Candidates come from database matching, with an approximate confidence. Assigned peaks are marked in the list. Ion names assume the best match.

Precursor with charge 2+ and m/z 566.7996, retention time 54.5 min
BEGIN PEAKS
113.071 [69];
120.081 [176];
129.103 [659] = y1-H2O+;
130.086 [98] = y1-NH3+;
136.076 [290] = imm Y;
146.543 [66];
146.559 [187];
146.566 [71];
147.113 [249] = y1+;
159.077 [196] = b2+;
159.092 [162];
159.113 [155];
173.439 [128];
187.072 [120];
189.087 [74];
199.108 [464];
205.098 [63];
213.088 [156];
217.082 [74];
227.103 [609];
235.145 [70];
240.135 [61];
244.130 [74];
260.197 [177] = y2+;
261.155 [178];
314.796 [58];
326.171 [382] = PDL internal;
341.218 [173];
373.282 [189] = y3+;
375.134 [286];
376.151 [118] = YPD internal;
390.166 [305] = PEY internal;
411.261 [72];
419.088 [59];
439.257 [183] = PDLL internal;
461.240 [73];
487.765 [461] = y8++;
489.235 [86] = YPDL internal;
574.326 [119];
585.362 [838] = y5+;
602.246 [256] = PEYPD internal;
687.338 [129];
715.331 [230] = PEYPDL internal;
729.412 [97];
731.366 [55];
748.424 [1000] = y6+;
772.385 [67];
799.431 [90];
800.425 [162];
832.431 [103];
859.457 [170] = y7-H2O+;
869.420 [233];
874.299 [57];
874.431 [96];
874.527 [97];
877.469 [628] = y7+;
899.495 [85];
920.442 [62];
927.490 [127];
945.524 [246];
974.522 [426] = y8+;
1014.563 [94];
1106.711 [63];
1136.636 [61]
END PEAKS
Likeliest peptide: GTPEYPDLLK [high]
PTMs: none
Calculated monoisotopic mass: 1131.5812 Da
Explained intensity: 55%
Observed mass: 1131.585 Da

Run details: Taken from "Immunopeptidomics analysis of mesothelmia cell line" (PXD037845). Source organism: Homo sapiens. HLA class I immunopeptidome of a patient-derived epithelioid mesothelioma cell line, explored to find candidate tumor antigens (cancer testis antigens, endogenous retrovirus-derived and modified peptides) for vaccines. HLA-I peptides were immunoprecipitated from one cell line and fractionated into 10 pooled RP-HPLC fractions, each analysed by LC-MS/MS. Protease: none. Data were collected on Orbitrap Fusion.